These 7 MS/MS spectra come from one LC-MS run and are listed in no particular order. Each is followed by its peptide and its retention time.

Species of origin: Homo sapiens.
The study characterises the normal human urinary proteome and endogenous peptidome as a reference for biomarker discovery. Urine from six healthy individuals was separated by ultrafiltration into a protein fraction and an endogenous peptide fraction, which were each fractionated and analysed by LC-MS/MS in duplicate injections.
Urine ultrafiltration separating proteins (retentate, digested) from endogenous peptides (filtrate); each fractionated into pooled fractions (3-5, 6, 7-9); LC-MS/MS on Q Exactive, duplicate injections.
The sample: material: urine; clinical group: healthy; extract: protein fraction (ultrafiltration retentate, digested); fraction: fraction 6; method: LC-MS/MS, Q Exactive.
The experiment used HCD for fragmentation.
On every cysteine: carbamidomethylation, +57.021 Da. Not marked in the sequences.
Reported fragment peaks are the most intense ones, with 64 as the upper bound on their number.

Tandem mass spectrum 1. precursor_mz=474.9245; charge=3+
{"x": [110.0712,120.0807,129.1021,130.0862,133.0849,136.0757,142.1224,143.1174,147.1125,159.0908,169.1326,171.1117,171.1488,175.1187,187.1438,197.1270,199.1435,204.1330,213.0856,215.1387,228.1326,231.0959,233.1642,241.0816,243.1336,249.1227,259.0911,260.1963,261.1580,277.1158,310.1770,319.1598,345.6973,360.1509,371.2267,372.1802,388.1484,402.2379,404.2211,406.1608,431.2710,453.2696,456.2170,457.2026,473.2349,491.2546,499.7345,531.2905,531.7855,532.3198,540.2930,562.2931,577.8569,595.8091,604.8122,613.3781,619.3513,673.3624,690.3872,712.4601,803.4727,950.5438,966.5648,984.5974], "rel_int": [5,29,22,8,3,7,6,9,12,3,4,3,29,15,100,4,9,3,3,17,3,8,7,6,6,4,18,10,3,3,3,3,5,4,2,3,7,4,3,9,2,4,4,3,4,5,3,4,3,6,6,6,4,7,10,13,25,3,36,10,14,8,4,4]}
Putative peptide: TLEEFLASTQRK (confidence 0.99)
Matched peaks:
ion	m/z
a2	187.14
y6	690.39
Imm-F	120.08
y5	619.35
y1-H2O	129.10
int. EE	259.09
b2	215.14
y7	803.47
y1	147.11
y10(2+)	604.81
int. EEF	406.16
int. EE-CO	231.10
y1-NH3	130.09
y8	950.54
int. EEF-H2O	388.15
int. FL-CO	233.16
y10-H2O(2+)	595.81
int. LE	243.13
y4	532.32
int. EE-H2O	241.08
y9(2+)	540.29
y6(2+)	345.70
y9-H2O(2+)	531.29
int. EF-CO	249.12
y7(2+)	402.24
b2-H2O	197.13
int. EF	277.12
int. FL	261.16
y5(2+)	310.18
y6-NH3	673.36
y9-NH3(2+)	531.79
y3	431.27
Eluted at 31.7 min

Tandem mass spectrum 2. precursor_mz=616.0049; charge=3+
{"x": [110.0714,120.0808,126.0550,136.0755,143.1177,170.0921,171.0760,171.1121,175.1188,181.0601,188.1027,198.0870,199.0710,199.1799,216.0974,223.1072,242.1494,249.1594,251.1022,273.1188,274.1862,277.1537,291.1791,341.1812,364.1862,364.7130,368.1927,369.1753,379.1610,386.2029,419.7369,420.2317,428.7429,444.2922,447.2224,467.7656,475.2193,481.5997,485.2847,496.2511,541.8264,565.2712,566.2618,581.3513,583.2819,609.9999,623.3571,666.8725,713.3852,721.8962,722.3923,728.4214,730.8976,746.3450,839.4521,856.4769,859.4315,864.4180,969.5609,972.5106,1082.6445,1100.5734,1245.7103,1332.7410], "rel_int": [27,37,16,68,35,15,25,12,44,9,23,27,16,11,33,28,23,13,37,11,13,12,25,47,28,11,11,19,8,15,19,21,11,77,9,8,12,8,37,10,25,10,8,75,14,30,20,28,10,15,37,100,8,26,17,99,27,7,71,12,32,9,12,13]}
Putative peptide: QSGLQSYLLQFHGLVR (confidence 0.99)
Matched peaks:
ion	m/z
y6	728.42
y7	856.48
y4	444.29
y5	581.35
y8	969.56
Imm-Y	136.08
y1	175.12
y12-NH3(2+)	722.39
int. SY	251.10
y8(2+)	485.28
Imm-F	120.08
int. GL-CO	143.12
b2	216.10
y9	1082.64
prec-H2O(3+)	610.00
int. SY-CO	223.11
y11(2+)	666.87
int. SYL	364.19
b8-H2O	859.43
b2-H2O	198.09
Imm-H	110.07
b7-H2O	746.35
y9(2+)	541.83
y5(2+)	291.18
a2	188.10
int. LQ	242.15
y7-NH3(2+)	420.23
y10(2+)	623.36
b4-NH3	369.18
y7-NH3	839.45
b2-NH3	199.07
y12-H2O(2+)	721.90
b4	386.20
b6-H2O	583.28
int. YL-CO	249.16
y11	1332.74
y2	274.19
int. YL	277.15
b9-H2O	972.51
y10	1245.71
int. GL	171.11
b3	273.12
b4-H2O	368.19
y7(2+)	428.74
y6(2+)	364.71
b5-H2O	496.25
b10-H2O	1100.57
int. QSY	379.16
y12(2+)	730.90
Eluted at 42.4 min

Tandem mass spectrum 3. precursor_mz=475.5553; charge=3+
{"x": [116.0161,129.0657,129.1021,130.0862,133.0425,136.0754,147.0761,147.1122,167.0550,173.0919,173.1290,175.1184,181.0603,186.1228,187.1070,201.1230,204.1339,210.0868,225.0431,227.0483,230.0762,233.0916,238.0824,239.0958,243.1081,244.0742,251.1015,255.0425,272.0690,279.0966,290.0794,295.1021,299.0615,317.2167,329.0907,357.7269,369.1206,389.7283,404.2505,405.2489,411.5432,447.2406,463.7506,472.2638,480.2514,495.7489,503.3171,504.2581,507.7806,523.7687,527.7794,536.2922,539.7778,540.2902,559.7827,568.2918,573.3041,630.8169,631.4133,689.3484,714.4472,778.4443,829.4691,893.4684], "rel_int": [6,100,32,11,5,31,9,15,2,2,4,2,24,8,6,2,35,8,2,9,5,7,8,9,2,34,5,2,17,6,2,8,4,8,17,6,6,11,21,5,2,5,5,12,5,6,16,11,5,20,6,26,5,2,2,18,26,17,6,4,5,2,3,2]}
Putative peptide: ECGANDM[+15.9949]KVSLGK (confidence 0.99)
Matched peaks:
ion	m/z
y2	204.13
y1-H2O	129.10
y11-CH4SO(2+)	536.29
y4	404.25
y11(2+)	568.29
b2-H2O	272.07
b3-H2O	329.09
y5	503.32
y1	147.11
y9-CH4SO(2+)	472.26
y9(2+)	504.26
y7(2+)	389.73
y1-NH3	130.09
y2-H2O	186.12
y3	317.22
y2-NH3	187.11
y7-CH4SO(2+)	357.73
y9-NH3(2+)	495.75
y6	631.41
y10(2+)	539.78
y10-CH4SO(2+)	507.78
Imm-C(cam)	133.04
y8(2+)	447.24
y7-CH4SO	714.45
y8-CH4SO	829.47
b2	290.08
y7	778.44
int. GAN	243.11
y11-NH3(2+)	559.78
y8	893.47
Eluted at 15.3 min

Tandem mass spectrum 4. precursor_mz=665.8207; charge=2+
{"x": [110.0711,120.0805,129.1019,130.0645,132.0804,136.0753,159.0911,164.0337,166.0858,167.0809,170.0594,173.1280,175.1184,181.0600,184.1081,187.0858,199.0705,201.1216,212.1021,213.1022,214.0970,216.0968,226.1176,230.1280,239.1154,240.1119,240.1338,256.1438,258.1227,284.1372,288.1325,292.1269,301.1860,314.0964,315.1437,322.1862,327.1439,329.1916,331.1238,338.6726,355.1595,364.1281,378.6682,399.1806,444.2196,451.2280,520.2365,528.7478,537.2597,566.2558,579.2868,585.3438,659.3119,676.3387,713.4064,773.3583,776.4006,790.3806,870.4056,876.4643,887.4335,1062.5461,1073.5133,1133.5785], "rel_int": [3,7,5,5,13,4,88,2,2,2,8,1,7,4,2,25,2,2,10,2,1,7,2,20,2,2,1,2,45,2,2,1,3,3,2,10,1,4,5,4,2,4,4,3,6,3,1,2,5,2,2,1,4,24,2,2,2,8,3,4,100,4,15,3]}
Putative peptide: AWWPNPQEFR (confidence 0.99)
Matched peaks:
ion	m/z
y7	887.43
Imm-W	159.09
b2	258.12
y5	676.34
a2	230.13
y8	1073.51
int. PN	212.10
y2	322.19
y6	790.38
Imm-F	120.08
y1	175.12
y7(2+)	444.22
y8(2+)	537.26
y5-NH3	659.31
y5(2+)	338.67
y7-NH3	870.41
y3	451.23
int. PN-CO	184.11
int. PQE	355.16
b2-H2O	240.11
y8-NH3(2+)	528.75
y6-NH3	773.36
int. PQ	226.12
int. WP	284.14
int. WP-CO	256.14
int. PNPQE	566.26
y4	579.29
Eluted at 39.5 min

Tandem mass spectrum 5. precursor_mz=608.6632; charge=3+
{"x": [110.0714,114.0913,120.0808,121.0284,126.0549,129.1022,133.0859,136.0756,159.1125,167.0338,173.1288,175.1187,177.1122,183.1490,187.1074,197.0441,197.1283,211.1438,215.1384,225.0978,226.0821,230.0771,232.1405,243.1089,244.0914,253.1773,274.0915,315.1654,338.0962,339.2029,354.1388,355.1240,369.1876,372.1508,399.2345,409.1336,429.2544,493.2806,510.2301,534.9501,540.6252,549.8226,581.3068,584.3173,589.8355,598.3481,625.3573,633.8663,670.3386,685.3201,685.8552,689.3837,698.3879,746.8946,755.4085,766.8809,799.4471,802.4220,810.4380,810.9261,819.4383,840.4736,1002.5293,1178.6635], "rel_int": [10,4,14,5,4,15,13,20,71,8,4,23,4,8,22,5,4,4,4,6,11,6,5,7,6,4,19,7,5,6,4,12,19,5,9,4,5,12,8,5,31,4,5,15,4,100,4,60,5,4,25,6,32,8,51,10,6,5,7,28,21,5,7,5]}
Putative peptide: SVQNEAPLQAAALRAER (confidence 0.99)
Matched peaks:
ion	m/z
y11(2+)	598.35
a2	159.11
y12(2+)	633.87
y14(2+)	755.41
y13(2+)	698.39
y15-NH3(2+)	810.93
y1	175.12
b2	187.11
y15(2+)	819.44
y9(2+)	493.28
int. NE-H2O	226.08
int. PL-CO	183.15
y14-NH3(2+)	746.89
int. QN	243.11
y15-H2O(2+)	810.44
b3	315.17
int. NE	244.09
y13-H2O(2+)	689.38
int. PLQ	339.20
y8(2+)	429.25
y11-NH3	1178.66
int. QNE	372.15
y8-NH3	840.47
y11-NH3(2+)	589.84
y12-NH3(2+)	625.36
int. PL	211.14
int. QNE-H2O	354.14
y10(2+)	549.82
Eluted at 26.5 min

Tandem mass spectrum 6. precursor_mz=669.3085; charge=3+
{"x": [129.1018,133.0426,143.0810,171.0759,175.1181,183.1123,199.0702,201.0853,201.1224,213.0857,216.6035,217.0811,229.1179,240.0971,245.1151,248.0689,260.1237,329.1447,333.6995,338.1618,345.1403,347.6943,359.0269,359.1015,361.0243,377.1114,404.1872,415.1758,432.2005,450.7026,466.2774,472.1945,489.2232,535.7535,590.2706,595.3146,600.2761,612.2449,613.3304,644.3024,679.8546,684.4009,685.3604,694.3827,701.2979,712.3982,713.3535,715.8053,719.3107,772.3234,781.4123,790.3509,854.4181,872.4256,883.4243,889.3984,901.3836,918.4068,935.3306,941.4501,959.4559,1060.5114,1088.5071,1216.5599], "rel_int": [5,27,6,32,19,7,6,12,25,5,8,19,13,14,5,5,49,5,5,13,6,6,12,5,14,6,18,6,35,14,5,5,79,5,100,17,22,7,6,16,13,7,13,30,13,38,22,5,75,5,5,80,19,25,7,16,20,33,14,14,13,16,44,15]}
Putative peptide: EVVREVCSEQAETGPCR (confidence 0.99)
Matched peaks:
ion	m/z
y5	590.27
y7	790.35
y4	489.22
y6	719.31
b9	1088.51
b6	712.40
y3	432.20
y8	918.41
b6-H2O	694.38
Imm-C(cam)	133.04
a2	201.12
b7	872.43
b10-NH3(2+)	600.28
y8-NH3	901.38
int. SE	217.08
y1	175.12
b7-H2O	854.42
b5-H2O	595.31
b11(2+)	644.30
a9	1060.51
y15(2+)	889.40
b10	1216.56
y8-H2O(2+)	450.70
b8-H2O	941.45
y6-H2O	701.30
b2	229.12
b8	959.46
int. AE	201.09
y3(2+)	216.60
a6	684.40
int. CSE	377.11
int. SE-H2O	199.07
y3-NH3	415.18
b5	613.33
b6-H2O(2+)	347.69
int. SEQ	345.14
y4-NH3	472.19
y4(2+)	245.12
int. CSE-H2O	359.10
b4-H2O	466.28
b9-H2O(2+)	535.75
int. CS	248.07
int. EQA	329.14
Eluted at 17.6 min

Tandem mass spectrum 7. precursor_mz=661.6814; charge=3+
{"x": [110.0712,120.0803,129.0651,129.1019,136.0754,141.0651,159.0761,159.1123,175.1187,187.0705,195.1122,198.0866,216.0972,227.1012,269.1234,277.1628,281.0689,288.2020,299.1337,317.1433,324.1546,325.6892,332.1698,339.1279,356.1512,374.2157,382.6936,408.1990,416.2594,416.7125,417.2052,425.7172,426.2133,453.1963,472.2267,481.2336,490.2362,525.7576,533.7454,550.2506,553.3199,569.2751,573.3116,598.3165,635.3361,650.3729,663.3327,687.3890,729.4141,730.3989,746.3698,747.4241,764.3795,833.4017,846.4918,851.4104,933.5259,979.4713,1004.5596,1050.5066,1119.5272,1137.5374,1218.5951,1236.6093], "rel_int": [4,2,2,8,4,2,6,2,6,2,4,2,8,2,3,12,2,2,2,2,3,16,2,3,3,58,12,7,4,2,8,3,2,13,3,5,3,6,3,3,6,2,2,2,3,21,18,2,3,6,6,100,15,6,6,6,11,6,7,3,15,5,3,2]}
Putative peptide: PPEEPLTSQASVPPHQLR (confidence 0.99)
Matched peaks:
ion	m/z
y6	747.42
y6(2+)	374.22
y5	650.37
b6	663.33
y5(2+)	325.69
b7	764.38
b11-H2O	1119.53
b4	453.20
y4(2+)	277.16
y8	933.53
int. SQ	216.10
y9	1004.56
y6-NH3	730.40
y7	846.49
b7-H2O	746.37
y1	175.12
y4	553.32
int. AS	159.08
b8	851.41
b8-H2O	833.40
b9	979.47
b11	1137.54
Imm-H	110.07
b2	195.11
y3	416.26
b12-H2O	1218.60
b5	550.25
b3	324.15
b10	1050.51
a6	635.34
int. PE	227.10
int. SQ-H2O	198.09
int. PLTSQA	598.32
int. AS-H2O	141.07
y2	288.20
int. PPH	332.17
b12	1236.61
int. PPHQL	573.31
int. TSQ	317.14
int. TSQ-H2O	299.13
Eluted at 23.6 min